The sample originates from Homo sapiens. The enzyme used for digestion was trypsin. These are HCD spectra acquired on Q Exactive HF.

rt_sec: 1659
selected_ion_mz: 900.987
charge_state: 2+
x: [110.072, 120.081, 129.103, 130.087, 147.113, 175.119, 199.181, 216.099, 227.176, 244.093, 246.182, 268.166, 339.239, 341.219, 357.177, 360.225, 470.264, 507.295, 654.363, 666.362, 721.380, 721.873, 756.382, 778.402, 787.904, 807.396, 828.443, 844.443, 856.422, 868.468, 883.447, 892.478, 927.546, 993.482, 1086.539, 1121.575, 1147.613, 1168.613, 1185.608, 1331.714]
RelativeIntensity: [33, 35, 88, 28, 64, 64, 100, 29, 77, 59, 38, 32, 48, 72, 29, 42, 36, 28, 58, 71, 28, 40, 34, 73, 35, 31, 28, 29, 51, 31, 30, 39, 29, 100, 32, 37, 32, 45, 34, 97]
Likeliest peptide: ILNEPLKHSDFFNVK (prob. 99%)
Formula: C84H129N21O23; Monoisotopic mass: 1799.9570 Da; Explained intensity: 81%; Backbone bonds with an ion: 12 of 14; Species: Homo sapiens
Annotated peaks:
Imm-H: 110.072
Imm-F: 120.081
y1-H2O: 129.103
y1-NH3: 130.087
y1: 147.113
a2: 199.181
internal-NE-CO: 216.099
b2: 227.176
internal-NE: 244.093
y2: 246.182
internal-PLK: 339.239
b3: 341.219
internal-LNE: 357.177
y3: 360.225
b4: 470.264
y4: 507.295
y5: 654.363
y11++: 666.362
b12++: 721.380
y12-H2O++: 721.873
b13++: 778.402
y13++: 787.904
y14++: 844.443
y7: 856.422
p-NH3++: 892.478
b8-H2O: 927.546
y8: 993.482
y9: 1121.575
b10: 1147.613
y11: 1331.714